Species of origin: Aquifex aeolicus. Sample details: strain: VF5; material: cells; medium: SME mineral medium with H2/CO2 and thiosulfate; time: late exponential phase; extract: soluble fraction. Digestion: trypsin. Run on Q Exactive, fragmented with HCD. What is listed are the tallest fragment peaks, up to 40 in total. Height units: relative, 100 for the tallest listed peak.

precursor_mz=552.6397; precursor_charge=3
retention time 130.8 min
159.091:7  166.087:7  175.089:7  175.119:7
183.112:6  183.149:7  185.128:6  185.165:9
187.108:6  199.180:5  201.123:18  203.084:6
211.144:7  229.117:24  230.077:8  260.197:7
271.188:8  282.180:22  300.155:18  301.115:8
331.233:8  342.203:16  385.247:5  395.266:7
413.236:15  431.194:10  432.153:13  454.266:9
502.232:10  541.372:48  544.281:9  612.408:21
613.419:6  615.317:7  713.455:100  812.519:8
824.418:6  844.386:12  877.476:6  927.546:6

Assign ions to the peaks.
260.197	y2 +IK
331.233	y3 +A
541.372	y5 +PL
271.188	y5++
612.408	y6 +A
713.455	y7 +T
812.519	y8 +V
927.546	y9 +D
229.117	b2 +ID
342.203	b3 +L
413.236	b4 +A
544.281	b5 +M
615.317	b6 +A
844.386	b8 +ND
201.123	a2
385.247	a4
175.089	int(AM-CO)
183.149	int(PL-CO)
185.128	int(LA)
203.084	int(AM)
211.144	int(PL)
230.077	int(ND)
282.180	int(APL)
300.155	int(DLA)
301.115	int(AND)
395.266	int(PLAI)
431.194	int(DLAM)
432.153	int(MAND)

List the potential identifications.
IDLAMANDVTAPLAIK (high, 99%)

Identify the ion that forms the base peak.
m/z 713.455: y7, the last 7 residues (TAPLAIK), charge 1+.